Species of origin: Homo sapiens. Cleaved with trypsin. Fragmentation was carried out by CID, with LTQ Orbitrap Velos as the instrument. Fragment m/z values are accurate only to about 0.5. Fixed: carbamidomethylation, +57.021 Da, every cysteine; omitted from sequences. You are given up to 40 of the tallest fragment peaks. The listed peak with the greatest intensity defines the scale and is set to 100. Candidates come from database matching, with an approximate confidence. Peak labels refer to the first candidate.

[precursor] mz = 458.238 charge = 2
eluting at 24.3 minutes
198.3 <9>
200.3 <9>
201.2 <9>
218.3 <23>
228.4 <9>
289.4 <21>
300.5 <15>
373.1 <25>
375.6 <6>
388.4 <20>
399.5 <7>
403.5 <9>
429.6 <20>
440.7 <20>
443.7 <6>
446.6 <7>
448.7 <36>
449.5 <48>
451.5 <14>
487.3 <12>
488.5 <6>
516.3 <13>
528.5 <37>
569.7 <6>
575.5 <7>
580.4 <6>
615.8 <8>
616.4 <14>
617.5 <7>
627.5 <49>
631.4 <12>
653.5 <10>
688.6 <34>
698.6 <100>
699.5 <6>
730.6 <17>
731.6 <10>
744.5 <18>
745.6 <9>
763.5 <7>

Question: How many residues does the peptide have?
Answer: Residues: 8.

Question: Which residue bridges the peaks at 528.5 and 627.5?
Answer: The gap amounts to 99.0; the matching residue is valine (V) at residue mass 99.1.

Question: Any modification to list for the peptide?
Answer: Yes. Present: a heavy SILAC label on K8.

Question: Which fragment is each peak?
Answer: y(2) = 300.5 | y(4) = 528.5 | y(5) = 627.5 | y(6) = 698.6 | b(2) = 218.3 | b(3) = 289.4 | b(4) = 388.4 | b(5) = 487.3 | b(6) = 616.4 | b(7) = 763.5 | precursor-H2O^2 = 449.5 | b(6) iso1 = 617.5 | y(6) iso1 = 699.5

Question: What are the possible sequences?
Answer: GCAVVEFK[+6.0201] (99%)